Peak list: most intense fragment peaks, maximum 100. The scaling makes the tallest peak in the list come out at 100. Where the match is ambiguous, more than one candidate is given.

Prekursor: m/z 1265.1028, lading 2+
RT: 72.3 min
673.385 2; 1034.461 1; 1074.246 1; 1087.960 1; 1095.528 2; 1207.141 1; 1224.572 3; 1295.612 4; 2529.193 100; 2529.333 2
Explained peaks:
* 673.385 = y7
* 1095.528 = y11
* 1224.572 = y12
* 1295.612 = y13
* 2529.193 = precursor
First choice: VGSEAEGYQLTVAEYSGDAGDALVK (0.60)

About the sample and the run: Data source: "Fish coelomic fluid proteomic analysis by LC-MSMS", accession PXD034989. Protein cleavage by trypsin. Data were collected on timsTOF Pro.